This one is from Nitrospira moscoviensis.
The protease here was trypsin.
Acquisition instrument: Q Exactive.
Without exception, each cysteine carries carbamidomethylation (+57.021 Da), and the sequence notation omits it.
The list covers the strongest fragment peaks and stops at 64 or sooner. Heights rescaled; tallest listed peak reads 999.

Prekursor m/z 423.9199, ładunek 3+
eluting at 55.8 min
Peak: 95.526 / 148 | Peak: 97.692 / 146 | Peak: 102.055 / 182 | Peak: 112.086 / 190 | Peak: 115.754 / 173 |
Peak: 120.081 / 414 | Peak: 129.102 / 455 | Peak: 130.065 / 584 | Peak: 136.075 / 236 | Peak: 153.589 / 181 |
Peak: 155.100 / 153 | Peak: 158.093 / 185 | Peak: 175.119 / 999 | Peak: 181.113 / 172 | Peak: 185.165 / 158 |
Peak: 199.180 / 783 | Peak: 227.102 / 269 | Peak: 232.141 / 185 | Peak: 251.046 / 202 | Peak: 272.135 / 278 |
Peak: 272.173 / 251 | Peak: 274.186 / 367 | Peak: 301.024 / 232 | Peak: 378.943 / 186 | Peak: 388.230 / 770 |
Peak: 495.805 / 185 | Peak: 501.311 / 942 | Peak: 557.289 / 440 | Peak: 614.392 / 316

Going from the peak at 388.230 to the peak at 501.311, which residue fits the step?
Peak-to-peak difference 113.081; matches leucine or isoleucine (L/I), residue mass 113.084.

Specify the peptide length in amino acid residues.
11 residues long.

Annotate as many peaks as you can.
175.119 y1, 501.311 y4, 388.230 y3, 557.289 b5, 614.392 y5, 272.135 y2-NH3, 227.102 b2-NH3, 112.086 Imm-R-NH3, 158.093 y1-NH3, 102.055 Imm-E

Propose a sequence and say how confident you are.
KDELAVLLVNR
Estimated confidence: 99%

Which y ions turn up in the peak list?
y1, y3, y4 and y5.

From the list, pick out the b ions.
b5.